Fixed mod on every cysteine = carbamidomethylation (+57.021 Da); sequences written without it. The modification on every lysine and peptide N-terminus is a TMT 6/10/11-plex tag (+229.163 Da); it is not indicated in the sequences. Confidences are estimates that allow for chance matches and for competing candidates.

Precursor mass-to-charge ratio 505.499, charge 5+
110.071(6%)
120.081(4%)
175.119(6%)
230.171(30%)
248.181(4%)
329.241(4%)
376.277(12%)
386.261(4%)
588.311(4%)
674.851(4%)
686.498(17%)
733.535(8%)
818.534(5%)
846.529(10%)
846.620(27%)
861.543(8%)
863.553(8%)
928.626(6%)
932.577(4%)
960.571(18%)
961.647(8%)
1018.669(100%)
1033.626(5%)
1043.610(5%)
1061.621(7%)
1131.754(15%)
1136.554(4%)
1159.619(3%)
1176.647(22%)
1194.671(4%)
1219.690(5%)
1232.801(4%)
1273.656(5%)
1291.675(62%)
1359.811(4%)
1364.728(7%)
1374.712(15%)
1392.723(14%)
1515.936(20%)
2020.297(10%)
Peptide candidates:
1. VKCNTDDTIGDLKK, probability 99%
Matched intensity: 80% | Protein match: Ubiquitin-like protein 5 (UBL5, Q9BZL1) | Location: 16-29 | Neutral mass: 2522.459 Da | Order taken from the database: none
Ion assignments:
- cleaved tag, 230.171
- b1, 329.241
- y1, 376.277
- b2, 686.498
- y2, 733.535
- a3, 818.534
- b3, 846.529
- y3, 846.620
- a4, 932.577
- b4, 960.571
- y4, 961.647
- y5, 1018.669
- a5, 1033.626
- b5-H2O, 1043.610
- b5, 1061.621
- y6, 1131.754
- b6-NH3, 1159.619
- b6, 1176.647
- y7, 1232.801
- b7-H2O, 1273.656
- b7, 1291.675
- a8, 1364.728
- b8-H2O, 1374.712
- b8, 1392.723

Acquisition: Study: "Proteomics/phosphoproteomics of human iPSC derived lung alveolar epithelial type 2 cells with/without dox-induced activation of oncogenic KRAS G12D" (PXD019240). Biological source: Homo sapiens. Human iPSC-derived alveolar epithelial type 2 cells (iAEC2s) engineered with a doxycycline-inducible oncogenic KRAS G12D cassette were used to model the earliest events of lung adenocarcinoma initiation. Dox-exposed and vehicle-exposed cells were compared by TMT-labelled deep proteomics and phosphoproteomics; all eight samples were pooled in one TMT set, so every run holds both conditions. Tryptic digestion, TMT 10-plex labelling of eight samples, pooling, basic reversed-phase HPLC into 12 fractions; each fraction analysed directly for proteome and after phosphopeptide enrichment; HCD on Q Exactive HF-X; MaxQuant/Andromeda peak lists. Conditions of this sample: strain: iPSC line with NKX2-1 GFP and SFTPC tdTomato reporters; material: iPSC-derived alveolar epithelial type 2 cells; genotype: doxycycline-inducible KRAS G12D in AAVS1; extract: whole proteome; tmt mix: doxycycline vs vehicle. The digest was prepared with trypsin. The data come from Q Exactive HF-X. These are deconvoluted peaks, so an ion of higher charge, the precursor included, can appear at its 1+ m/z.